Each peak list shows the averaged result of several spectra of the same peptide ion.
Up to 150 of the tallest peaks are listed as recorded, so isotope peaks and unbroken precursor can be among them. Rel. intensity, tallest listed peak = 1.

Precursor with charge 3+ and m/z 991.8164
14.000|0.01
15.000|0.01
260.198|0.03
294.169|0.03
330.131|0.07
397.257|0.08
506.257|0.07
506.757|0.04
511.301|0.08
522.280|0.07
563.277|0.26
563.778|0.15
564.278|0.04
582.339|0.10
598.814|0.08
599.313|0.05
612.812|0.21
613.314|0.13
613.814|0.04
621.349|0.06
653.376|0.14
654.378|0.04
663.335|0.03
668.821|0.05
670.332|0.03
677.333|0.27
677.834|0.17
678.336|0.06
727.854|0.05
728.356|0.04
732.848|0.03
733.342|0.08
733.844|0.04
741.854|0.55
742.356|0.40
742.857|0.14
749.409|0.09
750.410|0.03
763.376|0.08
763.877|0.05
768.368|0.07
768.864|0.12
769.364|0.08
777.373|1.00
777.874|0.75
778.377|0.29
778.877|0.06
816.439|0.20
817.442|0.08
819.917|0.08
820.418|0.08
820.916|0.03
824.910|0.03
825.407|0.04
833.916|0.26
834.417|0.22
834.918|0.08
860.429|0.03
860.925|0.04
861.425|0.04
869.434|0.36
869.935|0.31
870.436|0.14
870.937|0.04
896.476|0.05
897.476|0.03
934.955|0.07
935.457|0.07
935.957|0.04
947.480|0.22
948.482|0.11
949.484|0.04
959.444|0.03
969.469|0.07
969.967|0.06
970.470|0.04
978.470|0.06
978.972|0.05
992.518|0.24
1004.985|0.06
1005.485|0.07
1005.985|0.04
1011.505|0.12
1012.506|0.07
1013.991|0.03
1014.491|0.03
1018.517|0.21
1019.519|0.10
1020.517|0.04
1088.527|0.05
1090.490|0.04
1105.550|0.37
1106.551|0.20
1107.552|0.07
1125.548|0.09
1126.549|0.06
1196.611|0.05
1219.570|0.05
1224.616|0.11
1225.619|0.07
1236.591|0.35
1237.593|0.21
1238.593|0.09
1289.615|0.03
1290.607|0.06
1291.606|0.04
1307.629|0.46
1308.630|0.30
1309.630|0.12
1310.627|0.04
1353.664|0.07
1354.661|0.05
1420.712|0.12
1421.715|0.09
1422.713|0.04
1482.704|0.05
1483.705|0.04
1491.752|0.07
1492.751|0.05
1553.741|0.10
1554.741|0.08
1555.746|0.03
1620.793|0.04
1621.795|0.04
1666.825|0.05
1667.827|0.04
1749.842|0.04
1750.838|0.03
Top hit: HRLDVQFDNVEEAIAMSAMYAANHLK [0.99]
Chemical formula: C129H201N37O40S2
Bonds covered: 22 of 25
Protein match: Pyruvate kinase II (pykA, P21599)
Protein positions: 352-377
Species: Escherichia coli
Residues the ladder does not order: H1-R2, L3-D4, L25-K26
Interpreted peaks:
260.198	y2
294.169	b2
330.131	int. EEA
397.257	y3
506.257	b8^2
506.757	b8^2 M+1
511.301	y4
522.280	b4
563.277	b9^2
563.778	b9^2 M+1
564.278	b9^2 M+2
582.339	y5
612.812	b10^2
613.314	b10^2 M+1
613.814	b10^2 M+2
621.349	b5
653.376	y6
654.378	y6 M+1
668.821	b11-NH3^2
677.333	b11^2
677.834	b11^2 M+1
678.336	b11^2 M+2
732.848	b12-H2O^2
733.342	b12-NH3^2
733.844	b12-NH3^2 M+1
741.854	b12^2
742.356	b12^2 M+1
742.857	b12^2 M+2
749.409	b6
750.410	b6 M+1
768.368	b13-H2O^2
768.864	b13-NH3^2
769.364	b13-NH3^2 M+1
777.373	b13^2
777.874	b13^2 M+1
778.377	b13^2 M+2
778.877	b13^2 M+3
816.439	y7
817.442	y7 M+1
824.910	b14-H2O^2
825.407	b14-NH3^2
833.916	b14^2
834.417	b14^2 M+1
834.918	b14^2 M+2
860.429	b15-H2O^2
860.925	b15-NH3^2
861.425	b15-NH3^2 M+1
869.434	b15^2
869.935	b15^2 M+1
870.436	b15^2 M+2
870.937	b15^2 M+3
896.476	b7
897.476	b7 M+1
934.955	b16^2
935.457	b16^2 M+1
935.957	b16^2 M+2
947.480	y8
948.482	y8 M+1
949.484	y8 M+2
969.469	b17-H2O^2
969.967	b17-H2O^2 M+1
970.470	b17-H2O^2 M+2
978.470	b17^2
978.972	b17^2 M+1
1004.985	b18-H2O^2
1005.485	b18-H2O^2 M+1
1005.985	b18-H2O^2 M+2
1011.505	b8
1012.506	b8 M+1
1013.991	b18^2
1014.491	b18^2 M+1
1018.517	y9
1019.519	y9 M+1
1020.517	y9 M+2
1088.527	y10-NH3
1105.550	y10
1106.551	y10 M+1
1107.552	y10 M+2
1125.548	b9
1126.549	b9 M+1
1196.611	a10
1219.570	y11-NH3
1224.616	b10
1225.619	b10 M+1
1236.591	y11
1237.593	y11 M+1
1238.593	y11 M+2
1289.615	y12-H2O
1290.607	y12-NH3
1291.606	y12-NH3 M+1
1307.629	y12
1308.630	y12 M+1
1309.630	y12 M+2
1310.627	y12 M+3
1353.664	b11
1354.661	b11 M+1
1420.712	y13
1421.715	y13 M+1
1422.713	y13 M+2
1482.704	b12
1483.705	b12 M+1
1491.752	y14
1492.751	y14 M+1
1553.741	b13
1554.741	b13 M+1
1555.746	b13 M+2
1620.793	y15
1621.795	y15 M+1
1666.825	b14
1667.827	b14 M+1
1749.842	y16
1750.838	y16 M+1

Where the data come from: Biological source: Escherichia coli. The peptide ions were fragmented by HCD.